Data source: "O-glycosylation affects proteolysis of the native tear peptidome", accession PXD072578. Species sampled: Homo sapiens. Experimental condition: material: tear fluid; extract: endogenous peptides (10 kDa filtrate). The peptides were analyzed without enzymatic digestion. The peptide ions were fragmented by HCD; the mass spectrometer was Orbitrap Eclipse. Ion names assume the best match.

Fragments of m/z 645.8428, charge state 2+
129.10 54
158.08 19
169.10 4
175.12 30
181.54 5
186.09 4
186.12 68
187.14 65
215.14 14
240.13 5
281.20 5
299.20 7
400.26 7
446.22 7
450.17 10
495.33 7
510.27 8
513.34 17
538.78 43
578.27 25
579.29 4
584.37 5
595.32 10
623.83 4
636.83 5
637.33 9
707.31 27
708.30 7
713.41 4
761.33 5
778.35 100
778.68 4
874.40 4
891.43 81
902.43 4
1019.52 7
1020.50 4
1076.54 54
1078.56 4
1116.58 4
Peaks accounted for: 778.35 is y6, 891.43 is y7, 186.12 is internal GK, 187.14 is a2, 1076.54 is y9, 538.78 is y9 2+, 175.12 is y1, 707.31 is y5, 578.27 is y4, 513.34 is b5, 215.14 is b2, 450.17 is y3, 595.32 is y10 2+, 637.33 is precursor-NH3 2+, 510.27 is y8 2+, 495.33 is b5-H2O, 299.20 is internal LGK, 446.22 is y7 2+, 1019.52 is y8, 400.26 is b4, 761.33 is y6-NH3, 584.37 is b6, 636.83 is precursor-H2O 2+, 1116.58 is b10, 874.40 is y7-NH3
Shortlist:
1) TLGKIAEKC(+57.02)DR (confidence 0.99)
Modified residues: carbamidomethylation on C9
Elemental formula: C53H95N17O18S
Monoisotopic mass: 1289.6762 Da
Precursor mass error: -4.0 ppm
Explained intensity: 83%
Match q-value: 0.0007
Organism: Homo sapiens
Neutral mass: 1289.671 Da
Order not shown by the fragments: C9-D10